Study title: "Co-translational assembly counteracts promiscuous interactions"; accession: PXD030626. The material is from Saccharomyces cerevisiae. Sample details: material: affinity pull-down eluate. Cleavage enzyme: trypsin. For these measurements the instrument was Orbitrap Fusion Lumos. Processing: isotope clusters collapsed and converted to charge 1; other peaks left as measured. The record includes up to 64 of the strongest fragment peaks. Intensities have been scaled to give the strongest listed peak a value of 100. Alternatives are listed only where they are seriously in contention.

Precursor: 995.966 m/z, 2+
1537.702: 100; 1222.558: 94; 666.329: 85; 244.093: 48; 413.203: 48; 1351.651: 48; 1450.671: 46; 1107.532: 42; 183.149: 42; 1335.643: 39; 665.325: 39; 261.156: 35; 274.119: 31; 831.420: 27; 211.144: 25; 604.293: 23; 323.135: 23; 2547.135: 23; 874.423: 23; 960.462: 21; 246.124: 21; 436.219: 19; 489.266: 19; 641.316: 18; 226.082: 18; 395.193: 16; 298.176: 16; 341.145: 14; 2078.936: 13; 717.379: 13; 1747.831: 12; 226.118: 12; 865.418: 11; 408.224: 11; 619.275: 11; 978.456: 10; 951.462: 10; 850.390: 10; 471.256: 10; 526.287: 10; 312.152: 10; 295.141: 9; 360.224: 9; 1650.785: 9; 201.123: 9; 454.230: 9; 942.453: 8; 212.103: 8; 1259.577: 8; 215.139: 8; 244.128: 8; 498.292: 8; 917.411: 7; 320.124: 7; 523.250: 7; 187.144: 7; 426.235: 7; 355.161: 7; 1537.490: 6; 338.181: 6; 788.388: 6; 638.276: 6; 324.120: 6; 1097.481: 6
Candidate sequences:
- ENPLSDIDFENLDEVNK - very strong
Modified residues: none
Calculated mass: 1989.9167 Da
Bond coverage: 14 of 16
Precursor neutral mass: 1989.917 Da
Residues the ladder does not order: E1-N2, N16-K17
Marked peaks: int(PL-CO) 183.149, int(LS) 201.123, int(PL) 211.144, int(NP) 212.103, b2-H2O 226.082, b2 244.093, y2-NH3 244.128, y2 261.156, int(PLS) 298.176, b3-H2O 323.135, b3-NH3 324.120, b3 341.145, y3 360.224, int(PLSD) 413.203, a4 426.235, b4-H2O 436.219, b4 454.230, y4-H2O 471.256, y4 489.266, b5-H2O 523.250, int(PLSDI) 526.287, y5 604.293, b6-H2O 638.276, int(PLSDID) 641.316, y6 717.379, y7 831.420, y15-H2O^2 865.418, y15^2 874.423, y8-H2O 942.453, y8 960.462, y9 1107.532, y10 1222.558, y11 1335.643, y12 1450.671, y13 1537.702, y14 1650.785, y15 1747.831